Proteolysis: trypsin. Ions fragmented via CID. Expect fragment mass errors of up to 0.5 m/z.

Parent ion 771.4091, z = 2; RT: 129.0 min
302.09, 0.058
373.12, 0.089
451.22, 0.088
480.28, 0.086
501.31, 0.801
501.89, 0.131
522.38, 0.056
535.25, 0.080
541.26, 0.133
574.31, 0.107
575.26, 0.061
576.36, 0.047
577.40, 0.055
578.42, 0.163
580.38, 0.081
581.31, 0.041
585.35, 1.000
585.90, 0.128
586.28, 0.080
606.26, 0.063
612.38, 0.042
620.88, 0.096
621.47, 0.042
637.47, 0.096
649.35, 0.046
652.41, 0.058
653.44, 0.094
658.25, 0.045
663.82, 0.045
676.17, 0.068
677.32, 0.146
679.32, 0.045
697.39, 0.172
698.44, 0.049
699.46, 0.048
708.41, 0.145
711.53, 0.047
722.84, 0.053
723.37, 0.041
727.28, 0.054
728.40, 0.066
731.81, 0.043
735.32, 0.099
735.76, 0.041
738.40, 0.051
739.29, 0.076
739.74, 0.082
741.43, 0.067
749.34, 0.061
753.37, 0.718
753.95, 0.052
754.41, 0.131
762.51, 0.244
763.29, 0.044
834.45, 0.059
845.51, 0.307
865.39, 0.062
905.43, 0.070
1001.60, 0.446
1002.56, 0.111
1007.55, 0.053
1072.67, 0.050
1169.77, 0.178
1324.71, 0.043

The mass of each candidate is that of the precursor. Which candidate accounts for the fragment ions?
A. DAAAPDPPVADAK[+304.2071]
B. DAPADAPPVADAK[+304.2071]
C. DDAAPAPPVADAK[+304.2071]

Answer: C

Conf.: 0.99
Fragment matches: y1 (451.22); y2 (522.38); y3 (637.47); y4 (708.41); y7 (1001.60); y7²⁺ (501.31); y8 (1072.67); y9 (1169.77); y9²⁺ (585.35); y10²⁺ (620.88); b3 (302.09); b4 (373.12); b6 (541.26); b8 (735.32); b9 (834.45); b10 (905.43); prec-H2O²⁺ (762.51); y7 isotope (1002.56)